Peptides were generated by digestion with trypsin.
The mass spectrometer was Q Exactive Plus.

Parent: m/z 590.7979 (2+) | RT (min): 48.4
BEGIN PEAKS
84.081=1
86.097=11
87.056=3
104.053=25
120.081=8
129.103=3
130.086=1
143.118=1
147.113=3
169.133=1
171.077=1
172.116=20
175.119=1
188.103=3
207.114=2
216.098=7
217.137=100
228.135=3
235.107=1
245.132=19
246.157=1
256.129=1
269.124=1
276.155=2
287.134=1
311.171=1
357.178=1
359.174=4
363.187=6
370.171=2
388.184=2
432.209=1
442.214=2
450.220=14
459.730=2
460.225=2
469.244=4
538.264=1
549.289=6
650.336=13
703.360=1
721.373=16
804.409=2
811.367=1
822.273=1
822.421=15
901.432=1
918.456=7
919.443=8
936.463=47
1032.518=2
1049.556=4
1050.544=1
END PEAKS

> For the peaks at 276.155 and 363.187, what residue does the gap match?
Observed 87.032, residue mass 87.032, matched to serine (S).

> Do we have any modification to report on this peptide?
No modifications to list.

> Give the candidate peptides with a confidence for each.
MINTATVSSEK
Reliability: firm, 99%

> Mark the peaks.
147.113 -> y1; 276.155 -> y2; 363.187 -> y3; 450.220 -> y4; 549.289 -> y5; 650.336 -> y6; 721.373 -> y7; 822.421 -> y8; 936.463 -> y9; 1049.556 -> y10; 245.132 -> b2; 359.174 -> b3; 460.225 -> b4; 129.103 -> y1-H2O; 130.086 -> y1-NH3; 432.209 -> y4-H2O; 703.360 -> y7-H2O; 804.409 -> y8-H2O; 918.456 -> y9-H2O; 919.443 -> y9-NH3; 459.730 -> y9-H2O++; 1032.518 -> y10-NH3; 442.214 -> b4-H2O; 217.137 -> a2; 188.103 -> internal-NT-CO; 216.098 -> internal-NT; 228.135 -> internal-IN; 269.124 -> internal-NTA-H2O; 287.134 -> internal-NTA; 388.184 -> internal-NTAT; 84.081 -> imm(K-NH3); 86.097 -> imm(L/I); 87.056 -> imm(N); 104.053 -> imm(M)

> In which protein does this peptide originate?
Clustered mitochondria protein (FMT, F4J5S1), residues 1352 to 1362; number of other genes with the same peptide: 5.

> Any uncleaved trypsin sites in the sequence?
None present.

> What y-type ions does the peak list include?
y1, y2, y3, y4, y5, y6, y7, y8, y9 and y10.